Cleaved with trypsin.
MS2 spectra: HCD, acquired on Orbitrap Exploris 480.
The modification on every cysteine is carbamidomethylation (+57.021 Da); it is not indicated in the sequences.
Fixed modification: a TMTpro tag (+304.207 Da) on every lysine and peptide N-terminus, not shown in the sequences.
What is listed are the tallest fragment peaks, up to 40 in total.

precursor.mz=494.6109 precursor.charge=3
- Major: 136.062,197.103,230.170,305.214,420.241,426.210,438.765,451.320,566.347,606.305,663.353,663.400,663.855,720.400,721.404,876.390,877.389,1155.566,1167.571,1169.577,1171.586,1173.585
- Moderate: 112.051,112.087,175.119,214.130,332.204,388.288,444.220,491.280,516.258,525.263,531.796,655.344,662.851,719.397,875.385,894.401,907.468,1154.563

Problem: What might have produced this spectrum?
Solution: DADGRPDK [0.99]

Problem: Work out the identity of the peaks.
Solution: imm(R-NH3) (112.087), intact tag (305.214), y3²⁺ (332.204), b1 (420.241), DGRP internal (426.210), y5²⁺ (438.765), y1 (451.320), b2 (491.280), b7²⁺ (516.258), y7²⁺ (531.796), y2 (566.347), b3 (606.305), y3 (663.400)

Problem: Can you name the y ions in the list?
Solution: y1, y2, y3, y5 and y7.

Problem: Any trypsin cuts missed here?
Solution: None.

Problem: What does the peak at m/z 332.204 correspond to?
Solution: It is y3²⁺ at m/z 332.204: the last 3 residues (PDK), charge 2+.